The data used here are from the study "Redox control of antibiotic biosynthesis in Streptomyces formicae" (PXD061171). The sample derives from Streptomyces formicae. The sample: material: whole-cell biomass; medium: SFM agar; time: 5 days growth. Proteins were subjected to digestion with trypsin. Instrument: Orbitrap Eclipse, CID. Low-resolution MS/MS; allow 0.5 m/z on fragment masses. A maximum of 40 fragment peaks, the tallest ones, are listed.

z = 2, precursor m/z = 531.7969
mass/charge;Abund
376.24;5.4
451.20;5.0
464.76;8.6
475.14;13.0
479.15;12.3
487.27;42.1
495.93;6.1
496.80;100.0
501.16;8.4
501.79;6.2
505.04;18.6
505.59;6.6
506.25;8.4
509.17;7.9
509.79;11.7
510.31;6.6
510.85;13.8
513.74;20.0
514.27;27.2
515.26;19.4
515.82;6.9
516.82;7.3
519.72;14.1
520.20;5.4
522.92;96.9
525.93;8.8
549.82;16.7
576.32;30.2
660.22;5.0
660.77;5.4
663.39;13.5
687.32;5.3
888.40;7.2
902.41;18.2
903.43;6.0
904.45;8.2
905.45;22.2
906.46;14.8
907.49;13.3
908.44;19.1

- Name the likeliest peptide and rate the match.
  (tmtpro)-AAESPQR
Chance of being right: 90%
Not ruled out: none close

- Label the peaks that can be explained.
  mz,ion
376.24,b1+
487.27,y4+
522.92,precursor-H2O++
576.32,b3+
663.39,b4+
687.32,y6+
888.40,b6+

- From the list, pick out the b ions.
  b1, b3, b4 and b6.

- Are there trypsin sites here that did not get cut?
  None were missed.

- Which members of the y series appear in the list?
  y4 and y6.

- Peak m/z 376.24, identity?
  The ion observed at m/z 376.24 is b1+. It represents the first residue (A), charge 1+.